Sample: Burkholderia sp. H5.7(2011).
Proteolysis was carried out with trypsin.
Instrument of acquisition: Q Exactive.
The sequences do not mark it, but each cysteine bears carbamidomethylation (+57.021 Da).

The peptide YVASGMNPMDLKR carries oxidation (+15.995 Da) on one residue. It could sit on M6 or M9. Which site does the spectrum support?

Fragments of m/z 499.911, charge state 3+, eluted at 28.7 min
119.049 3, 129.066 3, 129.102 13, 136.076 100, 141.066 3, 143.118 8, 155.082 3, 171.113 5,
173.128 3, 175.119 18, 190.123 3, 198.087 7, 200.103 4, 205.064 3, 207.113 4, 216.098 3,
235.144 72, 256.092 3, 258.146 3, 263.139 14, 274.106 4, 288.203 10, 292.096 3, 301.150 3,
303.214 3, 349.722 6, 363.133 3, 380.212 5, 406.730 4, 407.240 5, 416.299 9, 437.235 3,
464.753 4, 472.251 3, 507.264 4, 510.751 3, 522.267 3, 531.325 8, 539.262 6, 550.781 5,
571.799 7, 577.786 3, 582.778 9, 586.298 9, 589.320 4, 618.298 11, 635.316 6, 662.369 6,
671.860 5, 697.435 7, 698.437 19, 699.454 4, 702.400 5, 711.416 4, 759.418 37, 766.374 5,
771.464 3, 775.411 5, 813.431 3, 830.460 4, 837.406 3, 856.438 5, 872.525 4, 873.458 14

The modification is located at M6, i.e. YVASGM[+15.9949]NPMDLKR. It is M6, and not M9, that fits y5 at 662.369, y6 at 759.418 and y7 at 873.458.

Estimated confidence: 99%
Fragment annotation:
y1 175.119
y2 303.214
y3 416.299
y4 531.325
y5 662.369
y6 759.418
y6^2 380.212
y7 873.458
y7^2 437.235
y8^2 510.751
y9^2 539.262
y10^2 582.778
y11^2 618.298
b2 263.139
y7-17 856.438
y9-64^2 507.264
y10-64^2 550.781
y11-64^2 586.298
a2 235.144
int(VA-28) 143.118
int(VA) 171.113
int(ASG-18) 198.087
int(GM[+15.9949]) 205.064
int(ASG) 216.098
int(VAS) 258.146
int(SGM[+15.9949]) 292.096
int(ASGM[+15.9949]) 363.133
imm Y 136.076